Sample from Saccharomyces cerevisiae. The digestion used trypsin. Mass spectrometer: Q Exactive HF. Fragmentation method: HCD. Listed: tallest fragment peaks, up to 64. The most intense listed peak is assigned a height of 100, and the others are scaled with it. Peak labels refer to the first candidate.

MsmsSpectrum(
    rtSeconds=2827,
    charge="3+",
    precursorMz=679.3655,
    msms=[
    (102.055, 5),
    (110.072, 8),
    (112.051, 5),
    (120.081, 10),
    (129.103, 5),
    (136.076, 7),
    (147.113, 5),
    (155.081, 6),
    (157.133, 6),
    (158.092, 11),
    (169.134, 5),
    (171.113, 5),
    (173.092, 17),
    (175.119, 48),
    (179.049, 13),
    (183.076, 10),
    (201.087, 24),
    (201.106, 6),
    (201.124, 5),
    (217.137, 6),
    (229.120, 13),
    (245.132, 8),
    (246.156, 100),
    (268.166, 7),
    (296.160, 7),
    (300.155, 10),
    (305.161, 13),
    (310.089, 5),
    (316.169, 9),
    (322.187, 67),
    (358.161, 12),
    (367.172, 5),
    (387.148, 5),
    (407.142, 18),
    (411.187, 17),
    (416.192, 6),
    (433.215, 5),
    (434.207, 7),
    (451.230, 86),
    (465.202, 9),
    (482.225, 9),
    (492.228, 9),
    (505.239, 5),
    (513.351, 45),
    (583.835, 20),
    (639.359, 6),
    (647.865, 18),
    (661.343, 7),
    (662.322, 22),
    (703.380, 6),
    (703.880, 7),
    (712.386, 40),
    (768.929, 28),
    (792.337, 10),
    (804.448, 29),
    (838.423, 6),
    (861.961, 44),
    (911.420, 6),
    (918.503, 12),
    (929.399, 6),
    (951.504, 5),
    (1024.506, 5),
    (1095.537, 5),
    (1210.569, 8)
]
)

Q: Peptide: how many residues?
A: A total of 18 residues.

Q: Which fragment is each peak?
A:
175.119	y1 +R
513.351	y4 +KPL
583.835	y10^2
647.865	y11^2 +Q
712.386	y12^2 +E
768.929	y13^2 +I
804.448	y14^2 +A
861.961	y15^2 +D
918.503	y16^2 +I
201.087	b2 +EA
158.092	y1-NH3
703.380	y12-H2O^2
703.880	y12-NH3^2
183.076	b2-H2O
296.160	b3-H2O
411.187	b4-H2O
482.225	b5-H2O
102.055	a1
173.092	a2
201.124	internal ID-CO
229.120	internal ID
300.155	internal AID

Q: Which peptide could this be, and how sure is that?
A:
* EAIDAIEQPSRPTDKPLR | confident

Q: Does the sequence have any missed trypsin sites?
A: There are none.

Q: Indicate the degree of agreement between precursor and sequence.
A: Theory gives m/z 679.3639; the error is then +2.4 ppm.

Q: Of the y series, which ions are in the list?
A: y1, y4, y10, y11, y12, y13, y14, y15 and y16.